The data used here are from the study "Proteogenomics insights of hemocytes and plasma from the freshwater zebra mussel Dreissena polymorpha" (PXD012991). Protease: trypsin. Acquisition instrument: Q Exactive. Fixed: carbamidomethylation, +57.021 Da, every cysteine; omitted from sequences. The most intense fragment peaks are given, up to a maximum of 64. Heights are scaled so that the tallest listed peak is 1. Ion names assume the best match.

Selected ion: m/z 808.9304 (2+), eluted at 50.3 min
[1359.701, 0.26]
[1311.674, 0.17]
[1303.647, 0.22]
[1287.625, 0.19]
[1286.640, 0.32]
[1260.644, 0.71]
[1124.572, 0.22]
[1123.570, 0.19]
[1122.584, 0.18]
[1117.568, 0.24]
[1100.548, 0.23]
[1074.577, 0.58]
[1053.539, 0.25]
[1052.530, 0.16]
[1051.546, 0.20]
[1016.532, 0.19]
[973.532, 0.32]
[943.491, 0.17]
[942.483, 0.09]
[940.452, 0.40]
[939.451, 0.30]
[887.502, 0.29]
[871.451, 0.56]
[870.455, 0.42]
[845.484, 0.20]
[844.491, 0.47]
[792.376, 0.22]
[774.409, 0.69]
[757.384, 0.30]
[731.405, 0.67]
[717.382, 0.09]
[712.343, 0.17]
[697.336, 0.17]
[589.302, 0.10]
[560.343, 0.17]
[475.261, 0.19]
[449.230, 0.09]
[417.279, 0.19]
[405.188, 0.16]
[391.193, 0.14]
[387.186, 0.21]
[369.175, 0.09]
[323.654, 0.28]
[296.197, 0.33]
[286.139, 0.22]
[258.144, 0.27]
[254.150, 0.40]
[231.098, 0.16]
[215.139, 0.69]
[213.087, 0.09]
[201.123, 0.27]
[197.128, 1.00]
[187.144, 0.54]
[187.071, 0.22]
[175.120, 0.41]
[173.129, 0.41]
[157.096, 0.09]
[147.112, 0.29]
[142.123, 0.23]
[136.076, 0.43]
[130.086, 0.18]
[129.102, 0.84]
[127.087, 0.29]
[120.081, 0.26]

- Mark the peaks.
  147.11 [y1]; 417.28 [y3]; 717.38 [y6]; 774.41 [y7]; 887.50 [y8]; 1016.53 [y9]; 1117.57 [y10]; 1303.65 [y12]; 215.14 [b2]; 129.10 [y1-H2O]; 130.09 [y1-NH3]; 757.38 [y7-NH3]; 870.46 [y8-NH3]; 1100.55 [y10-NH3]; 197.13 [b2-H2O]; 296.20 [b3-H2O]; 712.34 [b7-H2O]; 187.14 [a2]; 258.14 [internal TVG]; 286.14 [internal VGE]; 387.19 [internal TVGE]

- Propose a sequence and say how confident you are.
  ITVGETELGNADK[+43.0058]VK - probable, 90%

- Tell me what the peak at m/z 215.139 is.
  mz=215.139; ion=b2; description=the first 2 residues (IT), charge 1+

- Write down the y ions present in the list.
  y1, y3, y6, y7, y8, y9, y10 and y12.

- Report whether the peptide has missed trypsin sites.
  No missed cleavages.